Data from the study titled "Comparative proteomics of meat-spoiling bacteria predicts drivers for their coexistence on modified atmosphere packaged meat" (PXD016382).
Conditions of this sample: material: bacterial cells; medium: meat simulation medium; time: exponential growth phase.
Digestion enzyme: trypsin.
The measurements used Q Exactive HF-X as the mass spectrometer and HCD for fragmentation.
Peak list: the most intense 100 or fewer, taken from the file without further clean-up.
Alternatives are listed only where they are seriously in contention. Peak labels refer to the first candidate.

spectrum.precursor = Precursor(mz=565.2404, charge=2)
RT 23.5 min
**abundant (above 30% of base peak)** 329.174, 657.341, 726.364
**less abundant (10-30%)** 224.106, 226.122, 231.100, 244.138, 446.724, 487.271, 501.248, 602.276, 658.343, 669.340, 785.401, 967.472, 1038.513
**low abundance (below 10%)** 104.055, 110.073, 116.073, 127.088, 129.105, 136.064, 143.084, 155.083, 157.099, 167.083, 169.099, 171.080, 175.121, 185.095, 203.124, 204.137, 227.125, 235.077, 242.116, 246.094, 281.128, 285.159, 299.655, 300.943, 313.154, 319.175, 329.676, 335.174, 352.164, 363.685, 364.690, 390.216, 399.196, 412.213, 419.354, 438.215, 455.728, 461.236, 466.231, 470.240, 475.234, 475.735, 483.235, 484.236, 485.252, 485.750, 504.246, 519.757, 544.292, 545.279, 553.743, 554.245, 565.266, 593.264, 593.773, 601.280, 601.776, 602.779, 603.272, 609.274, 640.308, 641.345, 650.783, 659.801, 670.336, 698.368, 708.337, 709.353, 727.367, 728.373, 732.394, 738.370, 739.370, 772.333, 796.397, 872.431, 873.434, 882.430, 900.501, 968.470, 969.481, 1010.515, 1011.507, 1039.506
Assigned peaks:
104.055: imm M
175.121: y1
609.274: y5
772.333: y6
Candidate sequences:
#1 NDQYDTAM(ox)R 90%
Modifications: oxidation on M8
Molecular formula: C44H68N14O19S
Calculated monoisotopic mass: 1128.4506 Da
Error: +13.9 ppm
Intensity explained: 2%
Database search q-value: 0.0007
Measured neutral mass: 1128.466 Da
Residues whose order the peaks leave open: N1-Q3, D5-M8